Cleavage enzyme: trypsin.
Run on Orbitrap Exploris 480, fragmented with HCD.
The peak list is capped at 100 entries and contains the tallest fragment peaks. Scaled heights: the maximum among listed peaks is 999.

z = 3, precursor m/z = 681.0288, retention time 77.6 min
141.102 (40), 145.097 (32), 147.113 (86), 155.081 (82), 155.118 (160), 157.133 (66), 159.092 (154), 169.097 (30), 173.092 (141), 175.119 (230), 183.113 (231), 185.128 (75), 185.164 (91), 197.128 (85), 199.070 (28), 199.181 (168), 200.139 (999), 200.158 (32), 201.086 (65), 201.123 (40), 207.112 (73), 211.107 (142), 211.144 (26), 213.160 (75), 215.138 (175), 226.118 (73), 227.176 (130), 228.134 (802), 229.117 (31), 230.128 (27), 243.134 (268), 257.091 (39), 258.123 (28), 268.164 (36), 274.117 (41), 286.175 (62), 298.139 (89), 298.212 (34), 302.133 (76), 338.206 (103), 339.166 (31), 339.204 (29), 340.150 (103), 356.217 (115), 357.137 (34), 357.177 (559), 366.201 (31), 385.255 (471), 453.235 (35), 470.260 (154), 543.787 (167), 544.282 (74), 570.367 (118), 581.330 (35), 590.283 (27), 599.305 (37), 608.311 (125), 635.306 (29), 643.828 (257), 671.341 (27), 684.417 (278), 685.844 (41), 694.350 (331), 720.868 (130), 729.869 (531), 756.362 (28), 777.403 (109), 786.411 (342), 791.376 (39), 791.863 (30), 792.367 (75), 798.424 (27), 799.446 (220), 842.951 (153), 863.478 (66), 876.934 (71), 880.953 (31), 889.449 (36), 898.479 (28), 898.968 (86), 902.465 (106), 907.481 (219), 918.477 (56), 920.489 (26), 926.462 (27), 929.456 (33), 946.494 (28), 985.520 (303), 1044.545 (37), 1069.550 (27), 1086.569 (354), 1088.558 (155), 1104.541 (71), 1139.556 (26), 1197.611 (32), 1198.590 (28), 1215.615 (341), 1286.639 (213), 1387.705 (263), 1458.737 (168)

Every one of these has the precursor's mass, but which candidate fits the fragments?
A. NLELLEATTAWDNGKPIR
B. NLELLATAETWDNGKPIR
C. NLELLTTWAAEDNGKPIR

Selected: B, NLELLATAETWDNGKPIR.

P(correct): 0.99
Labelled peaks: 175.119 y1, 385.255 y3, 570.367 y5, 684.417 y6, 799.446 y7, 985.520 y8, 1086.569 y9, 543.787 y9^2, 1215.615 y10, 608.311 y10^2, 1286.639 y11, 643.828 y11^2, 1387.705 y12, 694.350 y12^2, 1458.737 y13, 729.869 y13^2, 786.411 y14^2, 842.951 y15^2, 907.481 y16^2, 228.134 b2, 357.177 b3, 470.260 b4, 1069.550 y9-17, 1197.611 y10-18, 1198.590 y10-17, 599.305 y10-18^2, 635.306 y11-17^2, 685.844 y12-17^2, 720.868 y13-18^2, 777.403 y14-18^2, 898.479 y16-18^2, 898.968 y16-17^2, 211.107 b2-17, 339.166 b3-18, 340.150 b3-17, 453.235 b4-17, 200.139 a2, 145.097 int AT-28, 155.081 int AT-18, 157.133 int LA-28, 173.092 int AT, 185.128 int LA, 199.181 int LL-28, 201.086 int AE, 211.144 int PI, 215.138 int LE-28, 227.176 int LL, 243.134 int LE, 268.164 int LAT-18, 286.175 int LAT, 298.212 int LLA, 302.133 int TAE, 338.206 int LEL-18, 356.217 int LEL, 159.092 imm. W